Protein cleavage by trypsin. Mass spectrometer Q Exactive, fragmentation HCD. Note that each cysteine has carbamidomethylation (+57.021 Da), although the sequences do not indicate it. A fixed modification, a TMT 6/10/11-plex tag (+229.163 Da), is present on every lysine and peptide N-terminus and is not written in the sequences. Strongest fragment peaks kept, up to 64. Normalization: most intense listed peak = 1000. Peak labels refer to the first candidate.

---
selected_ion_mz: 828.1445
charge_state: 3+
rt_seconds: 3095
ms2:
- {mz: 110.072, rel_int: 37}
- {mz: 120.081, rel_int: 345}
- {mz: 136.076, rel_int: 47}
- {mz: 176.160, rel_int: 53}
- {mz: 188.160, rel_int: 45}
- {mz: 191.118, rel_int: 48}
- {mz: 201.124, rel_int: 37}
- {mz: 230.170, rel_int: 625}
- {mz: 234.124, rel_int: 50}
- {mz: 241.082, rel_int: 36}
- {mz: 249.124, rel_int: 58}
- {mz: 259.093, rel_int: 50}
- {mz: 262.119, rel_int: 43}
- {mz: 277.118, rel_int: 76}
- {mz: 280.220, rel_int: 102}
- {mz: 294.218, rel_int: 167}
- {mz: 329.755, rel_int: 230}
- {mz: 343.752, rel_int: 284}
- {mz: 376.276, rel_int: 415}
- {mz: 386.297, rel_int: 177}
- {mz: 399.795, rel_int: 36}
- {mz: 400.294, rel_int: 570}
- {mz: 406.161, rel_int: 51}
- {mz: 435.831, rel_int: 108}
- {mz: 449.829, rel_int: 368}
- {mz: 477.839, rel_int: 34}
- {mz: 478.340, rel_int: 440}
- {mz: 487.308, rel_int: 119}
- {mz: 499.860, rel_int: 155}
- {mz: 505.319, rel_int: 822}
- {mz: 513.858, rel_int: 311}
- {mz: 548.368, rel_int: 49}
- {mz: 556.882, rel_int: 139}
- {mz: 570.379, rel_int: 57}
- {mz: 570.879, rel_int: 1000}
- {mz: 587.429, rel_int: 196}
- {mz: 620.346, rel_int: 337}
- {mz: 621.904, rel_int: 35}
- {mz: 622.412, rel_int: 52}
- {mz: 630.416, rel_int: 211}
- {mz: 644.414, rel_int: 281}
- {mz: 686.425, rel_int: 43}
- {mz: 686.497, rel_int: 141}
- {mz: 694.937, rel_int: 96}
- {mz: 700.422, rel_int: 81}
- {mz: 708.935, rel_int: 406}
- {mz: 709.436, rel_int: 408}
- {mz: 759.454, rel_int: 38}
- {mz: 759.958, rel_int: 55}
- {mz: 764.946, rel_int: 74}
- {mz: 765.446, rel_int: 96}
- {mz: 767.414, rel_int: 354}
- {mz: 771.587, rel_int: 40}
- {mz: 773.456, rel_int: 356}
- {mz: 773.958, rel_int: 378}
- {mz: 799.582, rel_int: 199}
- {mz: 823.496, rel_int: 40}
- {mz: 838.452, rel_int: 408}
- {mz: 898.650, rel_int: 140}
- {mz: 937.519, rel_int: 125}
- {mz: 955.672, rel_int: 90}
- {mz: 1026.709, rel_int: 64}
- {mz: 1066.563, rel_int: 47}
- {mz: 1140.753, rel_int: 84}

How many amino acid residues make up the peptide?
Residue count: 16.

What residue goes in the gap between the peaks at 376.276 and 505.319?
Difference 129.043, in line with glutamate (E) (residue mass 129.043).

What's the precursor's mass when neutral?
2481.412 Da, calculated as (m/z − 1.00728) × 3.

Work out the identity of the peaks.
[(570.879, "b7++"), (505.319, "y2"), (230.170, "cleaved tag"), (400.294, "b3++"), (478.340, "b5++"), (376.276, "y1"), (709.436, "b9++ isotope"), (838.452, "y5"), (708.935, "b9++"), (773.958, "b10++ isotope"), (449.829, "b4++"), (773.456, "b10++"), (767.414, "y4"), (120.081, "immonium F"), (620.346, "y3"), (513.858, "b6++"), (343.752, "b2++"), (644.414, "b8++"), (799.582, "b3"), (587.429, "b1"), (294.218, "b1++"), (686.497, "b2"), (898.650, "b4"), (937.519, "y6"), (487.308, "y2-H2O"), (765.446, "b10-NH3++ isotope"), (955.672, "b5"), (1140.753, "b7"), (700.422, "b9-NH3++"), (277.118, "FE internal"), (764.946, "b10-NH3++"), (1026.709, "b6"), (249.124, "FE-CO internal"), (406.161, "FEE internal"), (259.093, "EE internal"), (234.124, "NF-CO internal"), (1066.563, "y7"), (262.119, "NF internal"), (771.587, "a3"), (241.082, "EE-H2O internal")]

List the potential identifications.
KVLVGANFEEVAFDEK
P(correct): 99%
Alternative assignments: nothing close

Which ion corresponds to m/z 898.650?
The peak at m/z 898.650 belongs to b4, i.e. the first 4 residues (KVLV), charge 1+.

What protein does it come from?
Protein disulfide-isomerase (P4hb, P09103), residues 372 to 387.

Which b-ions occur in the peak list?
b1, b2, b3, b4, b5, b6, b7, b8, b9 and b10.

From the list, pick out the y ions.
y1, y2, y3, y4, y5, y6 and y7.